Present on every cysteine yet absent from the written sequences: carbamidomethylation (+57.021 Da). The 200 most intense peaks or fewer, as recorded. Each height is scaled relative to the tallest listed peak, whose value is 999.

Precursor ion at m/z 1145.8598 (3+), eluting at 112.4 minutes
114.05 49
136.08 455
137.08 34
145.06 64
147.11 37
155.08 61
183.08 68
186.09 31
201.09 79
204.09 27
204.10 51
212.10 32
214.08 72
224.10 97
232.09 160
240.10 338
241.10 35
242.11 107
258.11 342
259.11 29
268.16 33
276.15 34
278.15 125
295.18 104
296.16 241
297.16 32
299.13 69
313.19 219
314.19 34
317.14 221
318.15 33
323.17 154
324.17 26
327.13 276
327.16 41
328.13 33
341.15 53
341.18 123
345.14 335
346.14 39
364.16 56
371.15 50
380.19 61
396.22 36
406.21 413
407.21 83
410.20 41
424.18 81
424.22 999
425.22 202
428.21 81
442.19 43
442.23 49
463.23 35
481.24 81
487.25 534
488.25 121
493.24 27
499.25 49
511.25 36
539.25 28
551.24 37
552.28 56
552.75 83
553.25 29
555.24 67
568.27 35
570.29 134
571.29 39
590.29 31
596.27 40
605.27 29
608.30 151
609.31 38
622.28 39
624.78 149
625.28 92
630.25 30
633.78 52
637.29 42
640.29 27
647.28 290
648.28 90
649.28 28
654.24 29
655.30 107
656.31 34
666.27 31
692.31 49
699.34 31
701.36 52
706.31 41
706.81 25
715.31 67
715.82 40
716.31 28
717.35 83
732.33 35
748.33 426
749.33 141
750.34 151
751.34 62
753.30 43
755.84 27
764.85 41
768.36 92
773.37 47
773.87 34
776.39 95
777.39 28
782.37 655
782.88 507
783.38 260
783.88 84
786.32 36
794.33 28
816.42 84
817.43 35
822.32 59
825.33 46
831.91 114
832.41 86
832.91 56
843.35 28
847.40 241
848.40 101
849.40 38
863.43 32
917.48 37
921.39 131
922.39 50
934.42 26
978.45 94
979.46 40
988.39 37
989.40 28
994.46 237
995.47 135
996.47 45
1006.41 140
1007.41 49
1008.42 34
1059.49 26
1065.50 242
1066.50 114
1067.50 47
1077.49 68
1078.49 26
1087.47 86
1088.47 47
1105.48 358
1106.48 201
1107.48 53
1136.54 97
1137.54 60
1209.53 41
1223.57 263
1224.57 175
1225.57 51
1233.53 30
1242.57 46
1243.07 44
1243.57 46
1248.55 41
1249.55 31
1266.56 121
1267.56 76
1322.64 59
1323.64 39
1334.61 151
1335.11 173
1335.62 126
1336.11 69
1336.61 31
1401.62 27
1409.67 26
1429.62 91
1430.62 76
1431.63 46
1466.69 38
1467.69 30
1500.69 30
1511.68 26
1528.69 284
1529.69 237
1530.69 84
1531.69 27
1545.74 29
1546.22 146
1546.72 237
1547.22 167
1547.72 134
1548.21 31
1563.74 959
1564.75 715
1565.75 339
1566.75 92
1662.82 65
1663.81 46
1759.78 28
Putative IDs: {"[Acetyl]-ASGSPPTQPSPASDSGSGYVPGSVSAAFVTCPNEK": "high, 99%"}
Elemental formula: C146H223N39O55S
Calculated monoisotopic mass: 3434.5572 Da
Mass error: +0.1 ppm
Explained intensity: 70%
Peak labels:
114.05: b1
136.08: imm. Y
137.08: imm. Y isotope
145.06: int. SG
147.11: y1
155.08: int. PG
183.08: b2-H2O
201.09: b2
212.10: int. PN
214.08: int. SGS-H2O
224.10: int. GSP-H2O
232.09: int. SGS
240.10: b3-H2O
241.10: b3-H2O isotope
242.11: int. GSP
258.11: b3
259.11: b3 isotope
276.15: y2
278.15: int. PPT-H2O
296.16: int. PPT
297.16: int. PPT isotope
317.14: a4
318.15: a4 isotope
327.13: b4-H2O
327.16: int. PTQ
328.13: b4-H2O isotope
341.15: int. PNE
341.18: int. VPGS
345.14: b4
346.14: b4 isotope
371.15: int. PASD
410.20: int. QPSP
424.18: b5-H2O
424.22: int. PPTQ
425.22: int. PPTQ isotope
428.21: int. PGSVS
442.19: b5
487.25: y4
488.25: y4 isotope
499.25: int. PGSVSA
511.25: a6
539.25: b6
555.24: int. PSPASD
608.30: int. PPTQPS
609.31: int. PPTQPS isotope
622.28: b7-H2O
630.25: y5-NH3
640.29: b7
647.28: y5
648.28: y5 isotope
649.28: y5 2nd isotope
748.33: y6
749.33: y6 isotope
750.34: b8-H2O
751.34: b8-H2O isotope
768.36: b8
773.37: y15-H2O²⁺
773.87: y15-H2O²⁺ isotope
782.37: y15²⁺
782.88: y15²⁺ isotope
783.38: y15²⁺ 2nd isotope
783.88: y15²⁺ 3rd isotope
831.91: y16²⁺
832.41: y16²⁺ isotope
832.91: y16²⁺ 2nd isotope
847.40: y7
848.40: y7 isotope
849.40: y7 2nd isotope
934.42: b10-H2O
994.46: y8
995.47: y8 isotope
996.47: y8 2nd isotope
1065.50: y9
1066.50: y9 isotope
1067.50: y9 2nd isotope
1136.54: y10
1137.54: y10 isotope
1223.57: y11
1224.57: y11 isotope
1225.57: y11 2nd isotope
1242.57: y25²⁺
1243.07: y25²⁺ isotope
1243.57: y25²⁺ 2nd isotope
1322.64: y12
1323.64: y12 isotope
1334.61: y27²⁺
1335.11: y27²⁺ isotope
1335.62: y27²⁺ 2nd isotope
1336.11: y27²⁺ 3rd isotope
1409.67: y13
1466.69: y14
1467.69: y14 isotope
1545.74: y15-H2O
1546.22: y31²⁺
1546.72: y31²⁺ isotope
1547.22: y31²⁺ 2nd isotope
1547.72: y31²⁺ 3rd isotope
1563.74: y15
1564.75: y15 isotope
1565.75: y15 2nd isotope
1566.75: y15 3rd isotope
1662.82: y16
1663.81: y16 isotope

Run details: Sampled organism(s): Homo sapiens. Conditions of this sample: method: strong cation exchange fractionation; extract: strong cation exchange peptide fraction; fraction: SCX fraction 2. Fragmentation was carried out by HCD.